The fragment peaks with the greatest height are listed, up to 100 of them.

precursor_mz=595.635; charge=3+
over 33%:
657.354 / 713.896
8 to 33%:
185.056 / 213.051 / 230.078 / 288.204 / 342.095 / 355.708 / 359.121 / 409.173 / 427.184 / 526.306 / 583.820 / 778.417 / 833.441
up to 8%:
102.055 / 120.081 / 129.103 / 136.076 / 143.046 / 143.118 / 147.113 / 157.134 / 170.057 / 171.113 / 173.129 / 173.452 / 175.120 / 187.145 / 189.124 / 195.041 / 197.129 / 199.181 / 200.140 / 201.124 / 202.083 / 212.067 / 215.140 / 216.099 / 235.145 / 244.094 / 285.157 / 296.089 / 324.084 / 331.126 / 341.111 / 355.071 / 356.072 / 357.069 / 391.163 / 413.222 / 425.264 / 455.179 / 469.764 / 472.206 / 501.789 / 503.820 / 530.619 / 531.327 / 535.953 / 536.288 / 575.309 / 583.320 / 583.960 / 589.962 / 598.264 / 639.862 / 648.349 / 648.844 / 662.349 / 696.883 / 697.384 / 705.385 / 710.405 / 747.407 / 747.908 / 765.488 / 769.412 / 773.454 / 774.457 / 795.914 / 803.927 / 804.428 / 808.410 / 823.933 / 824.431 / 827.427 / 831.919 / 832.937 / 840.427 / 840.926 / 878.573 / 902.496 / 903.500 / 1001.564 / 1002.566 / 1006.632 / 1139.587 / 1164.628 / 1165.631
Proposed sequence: DNEIFDIIDREHLR
Reliability: 99%
Runners-up: none
Mods: none
Formula: C77H121N23O26
Monoisotopic mass: 1783.8853 Da
Matched intensity: 67%
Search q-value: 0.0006
Precursor neutral mass: 1783.883 Da
Peak labels: 175.120 y1, 288.204 y2, 425.264 y3, 710.405 y5, 355.708 y5²⁺, 413.222 y6²⁺, 469.764 y7²⁺, 526.306 y8²⁺, 583.820 y9²⁺, 657.354 y10²⁺, 713.896 y11²⁺, 778.417 y12²⁺, 230.078 b2, 359.121 b3, 472.206 b4, 808.410 y6-NH3, 575.309 y9-NH3²⁺, 648.349 y10-H2O²⁺, 648.844 y10-NH3²⁺, 705.385 y11-NH3²⁺, 769.412 y12-H2O²⁺, 212.067 b2-H2O, 213.051 b2-NH3, 341.111 b3-H2O, 342.095 b3-NH3, 455.179 b4-NH3, 202.083 a2, 331.126 a3, 589.962 parent-NH3³⁺, 216.099 internal-NE-CO, 244.094 internal-NE, 102.055 E immonium, 120.081 F immonium

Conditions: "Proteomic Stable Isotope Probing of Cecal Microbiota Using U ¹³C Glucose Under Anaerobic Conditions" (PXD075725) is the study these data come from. Experimental condition: organism: mouse cecal microbiota; treatment: 100% U-13C glucose labelling; medium: deoxygenated M9 medium with 0.3 g/L sodium thioglycolate; setting: anaerobic incubation. enzyme=trypsin. Peptides were fragmented with HCD and the spectra were recorded on Orbitrap Fusion Lumos.